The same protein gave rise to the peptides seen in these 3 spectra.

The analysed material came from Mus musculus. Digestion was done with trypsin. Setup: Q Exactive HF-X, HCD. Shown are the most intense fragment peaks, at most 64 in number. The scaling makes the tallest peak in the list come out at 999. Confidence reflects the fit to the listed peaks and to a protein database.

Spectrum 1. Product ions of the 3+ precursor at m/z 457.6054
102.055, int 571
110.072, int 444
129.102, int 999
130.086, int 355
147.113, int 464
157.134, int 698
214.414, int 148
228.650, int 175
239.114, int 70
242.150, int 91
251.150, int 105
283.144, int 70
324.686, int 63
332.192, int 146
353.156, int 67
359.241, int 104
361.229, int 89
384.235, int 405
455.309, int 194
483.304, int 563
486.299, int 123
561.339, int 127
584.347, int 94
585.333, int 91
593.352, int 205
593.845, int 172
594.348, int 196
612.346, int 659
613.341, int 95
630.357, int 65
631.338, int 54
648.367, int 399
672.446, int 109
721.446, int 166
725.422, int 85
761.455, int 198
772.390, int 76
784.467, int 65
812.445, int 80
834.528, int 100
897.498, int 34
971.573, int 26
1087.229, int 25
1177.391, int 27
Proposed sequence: ALNTHLKHPAIR, 99%
Ion assignments: [(110.072, "immonium H"), (157.134, "a2"), (228.650, "y4^2"), (353.156, "NTH internal"), (359.241, "y3"), (361.229, "y6^2"), (486.299, "y8^2"), (585.333, "y10-NH3^2"), (593.352, "y5"), (593.845, "y10^2"), (594.348, "y10^2 iso1"), (721.446, "y6"), (834.528, "y7"), (897.498, "b8-H2O")]
Looks chimeric with: RINVELSTKGQK, 3+, precursor 458.27. Ions: y1 147.113, y3 332.192, b3 384.235, b4 483.304, y5 561.339, b5 612.346, y6 648.367, y7 761.455

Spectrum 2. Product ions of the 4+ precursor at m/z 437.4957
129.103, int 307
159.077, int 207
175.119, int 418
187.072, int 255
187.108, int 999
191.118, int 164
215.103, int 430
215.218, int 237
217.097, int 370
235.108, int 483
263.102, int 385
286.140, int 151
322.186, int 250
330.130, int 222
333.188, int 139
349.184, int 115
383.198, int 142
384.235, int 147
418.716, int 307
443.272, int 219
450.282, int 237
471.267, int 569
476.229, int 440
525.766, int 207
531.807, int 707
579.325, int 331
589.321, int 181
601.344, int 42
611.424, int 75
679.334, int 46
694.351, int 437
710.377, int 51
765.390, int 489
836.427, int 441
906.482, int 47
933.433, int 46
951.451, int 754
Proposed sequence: RLNSVDPVRFTISSR, 99%
Ion assignments: [(175.119, "y1"), (349.184, "y3"), (383.198, "b7-NH3^2"), (384.235, "b3"), (443.272, "a4"), (471.267, "b4"), (531.807, "y9^2"), (589.321, "y10^2"), (601.344, "PVRFT internal"), (710.377, "y6"), (765.390, "b7-NH3")]
Looks chimeric with: FDVDAADEKFR, 3+, precursor 438.21. Ions: b2 263.102, y2 322.186, y3 450.282, y4 579.325, y5 694.351, y7 836.427, y8 951.451

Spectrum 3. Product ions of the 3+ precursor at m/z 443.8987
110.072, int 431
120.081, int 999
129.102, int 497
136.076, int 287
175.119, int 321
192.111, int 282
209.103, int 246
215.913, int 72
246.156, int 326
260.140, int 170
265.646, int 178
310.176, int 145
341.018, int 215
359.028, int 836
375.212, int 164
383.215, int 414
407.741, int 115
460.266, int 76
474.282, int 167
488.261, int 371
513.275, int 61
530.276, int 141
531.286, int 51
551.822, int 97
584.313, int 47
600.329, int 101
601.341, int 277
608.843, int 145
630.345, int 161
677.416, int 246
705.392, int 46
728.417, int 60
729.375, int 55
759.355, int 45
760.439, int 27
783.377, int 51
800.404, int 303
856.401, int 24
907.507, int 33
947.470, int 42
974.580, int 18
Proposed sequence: AFRVPNDFHAR, 99%
Ion assignments: [(110.072, "immonium H"), (120.081, "immonium F"), (175.119, "y1"), (192.111, "y3^2"), (209.103, "HA internal"), (246.156, "y2"), (265.646, "y4^2"), (375.212, "b3"), (383.215, "y3"), (474.282, "b4"), (530.276, "y4"), (759.355, "y6"), (783.377, "b7-NH3"), (800.404, "b7"), (856.401, "y7"), (947.470, "b8")]

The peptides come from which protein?
tRNA pseudouridine synthase-like 1 (Pusl1, A2ADA5).

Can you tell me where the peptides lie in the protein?
RLNSVDPVRFTISSR (50-64), ALNTHLKHPAIR (97-108), AFRVPNDFHAR (112-122).

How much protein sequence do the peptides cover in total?
13% (38 of 291 residues).